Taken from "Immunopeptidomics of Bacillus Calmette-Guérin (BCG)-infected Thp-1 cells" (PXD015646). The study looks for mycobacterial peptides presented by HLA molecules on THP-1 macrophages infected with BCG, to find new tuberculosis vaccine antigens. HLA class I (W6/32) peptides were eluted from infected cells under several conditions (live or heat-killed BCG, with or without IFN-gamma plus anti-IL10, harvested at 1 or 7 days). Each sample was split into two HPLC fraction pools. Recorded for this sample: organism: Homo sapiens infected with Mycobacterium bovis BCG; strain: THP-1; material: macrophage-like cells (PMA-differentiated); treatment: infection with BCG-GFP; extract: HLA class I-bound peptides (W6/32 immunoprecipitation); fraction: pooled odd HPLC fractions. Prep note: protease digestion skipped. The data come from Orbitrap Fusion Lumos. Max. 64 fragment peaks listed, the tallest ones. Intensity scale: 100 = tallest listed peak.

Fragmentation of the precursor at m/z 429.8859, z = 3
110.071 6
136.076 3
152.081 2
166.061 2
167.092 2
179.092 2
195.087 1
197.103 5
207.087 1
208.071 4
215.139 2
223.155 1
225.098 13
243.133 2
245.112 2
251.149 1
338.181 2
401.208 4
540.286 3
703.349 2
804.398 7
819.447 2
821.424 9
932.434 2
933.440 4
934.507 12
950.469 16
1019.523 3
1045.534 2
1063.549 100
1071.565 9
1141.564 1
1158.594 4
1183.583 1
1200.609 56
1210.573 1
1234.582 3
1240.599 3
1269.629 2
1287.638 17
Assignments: 110.071 immonium H, 136.076 immonium Y, 197.103 a(2), 207.087 b(2)-H2O, 215.139 int(LE-CO), 223.155 int(HL-CO), 225.098 b(2), 243.133 int(LE), 245.112 y(2), 251.149 int(HL), 338.181 b(3), 540.286 y(4)-NH3, 703.349 y(5)-NH3, 804.398 y(6)-NH3, 821.424 y(6), 933.440 y(7)-NH3, 950.469 y(7), 1045.534 y(8)-H2O, 1063.549 y(8), 1183.583 y(9)-NH3, 1200.609 y(9), 1287.638 precursor
Sequences that fit:
* SHLETYRRPE, 0.99
PTMs: none | Calculated monoisotopic mass: 1286.6367 Da | Error: -0.7 ppm | Intensity explained: 81% | Cleavages seen: 5 of 9 | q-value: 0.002 | Source protein: Cytochrome c oxidase subunit 8A, mitochondrial (COX8A, P10176) | Position in protein: 60-69 | Residues the ladder does not order: T5-R8, P9-E10